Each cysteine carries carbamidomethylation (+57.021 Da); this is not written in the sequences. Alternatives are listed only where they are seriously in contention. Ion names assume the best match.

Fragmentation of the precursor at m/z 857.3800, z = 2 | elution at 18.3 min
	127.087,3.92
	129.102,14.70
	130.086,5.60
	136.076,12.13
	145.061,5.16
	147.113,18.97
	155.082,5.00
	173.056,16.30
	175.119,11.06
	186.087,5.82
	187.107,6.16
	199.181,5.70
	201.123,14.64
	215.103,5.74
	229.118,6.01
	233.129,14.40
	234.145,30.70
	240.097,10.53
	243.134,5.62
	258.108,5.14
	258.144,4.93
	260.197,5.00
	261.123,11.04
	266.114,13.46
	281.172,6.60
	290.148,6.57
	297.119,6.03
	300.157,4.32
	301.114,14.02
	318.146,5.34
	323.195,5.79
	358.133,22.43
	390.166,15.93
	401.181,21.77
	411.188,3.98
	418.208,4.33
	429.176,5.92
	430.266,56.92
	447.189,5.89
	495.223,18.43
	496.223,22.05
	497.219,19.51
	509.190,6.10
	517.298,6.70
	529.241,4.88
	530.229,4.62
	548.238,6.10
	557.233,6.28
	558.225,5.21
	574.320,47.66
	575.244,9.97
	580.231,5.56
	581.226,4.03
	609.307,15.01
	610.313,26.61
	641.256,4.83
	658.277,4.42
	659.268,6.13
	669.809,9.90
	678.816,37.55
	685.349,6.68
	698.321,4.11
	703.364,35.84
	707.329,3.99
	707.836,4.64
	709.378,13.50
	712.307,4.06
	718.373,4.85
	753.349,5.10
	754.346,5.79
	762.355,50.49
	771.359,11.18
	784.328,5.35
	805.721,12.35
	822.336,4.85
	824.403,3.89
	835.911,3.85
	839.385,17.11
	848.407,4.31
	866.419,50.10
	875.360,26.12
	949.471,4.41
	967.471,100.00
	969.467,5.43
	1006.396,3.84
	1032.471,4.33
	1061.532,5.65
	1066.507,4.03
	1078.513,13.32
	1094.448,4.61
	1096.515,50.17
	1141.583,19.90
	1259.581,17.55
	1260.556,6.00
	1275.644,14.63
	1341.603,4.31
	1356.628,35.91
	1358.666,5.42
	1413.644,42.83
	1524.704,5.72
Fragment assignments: 147.113 y1 +K, 234.145 y2 +S, 430.266 y4 +PV, 517.298 y5 +S, 574.320 y6 +G, 703.364 y7 +E, 866.419 y8 +Y, 967.471 y9 +T, 1096.515 y10 +E, 1259.581 y11 +Y, 1356.628 y12 +P, 678.816 y12^2+, 1413.644 y13 +G, 707.329 y13^2+, 771.359 y14^2+ +Q, 173.056 b1 +(+43.01)-E, 301.114 b2 +Q, 358.133 b3 +G, 129.102 y1-H2O, 130.086 y1-NH3, 685.349 y7-H2O, 848.407 y8-H2O, 949.471 y9-H2O, 1078.513 y10-H2O, 669.809 y12-H2O^2+, 698.321 y13-H2O^2+, 762.355 y14-H2O^2+, 145.061 a1, 127.087 internal GP-CO, 155.082 internal GP, 186.087 internal QG, 187.107 internal VS, 233.129 internal PY-CO, 261.123 internal PY, 318.146 internal GPY, 390.166 internal PYE, 447.189 internal GPYE, 136.076 immonium Y, 707.836 y13^2+ isotope
ID: (+43.01)-EQGPYETYEGSPVSK (99%)
Molecular formula: C74H108N18O29 | Calculated monoisotopic mass: 1712.7530 Da | Mass error: -4.4 ppm | Source protein: Ribonucleoside-diphosphate reductase large subunit (RRM1, P23921) | Location: 549-563 | Species: Homo sapiens | Measured neutral mass: 1712.745 Da | Order not shown by the fragments: P12-V13

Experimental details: Species: Homo sapiens. Conditions of this sample: run type: fraction series; strain: HEK293; material: cells; fraction: 03. Cleavage enzyme: trypsin. Fragmentation = HCD.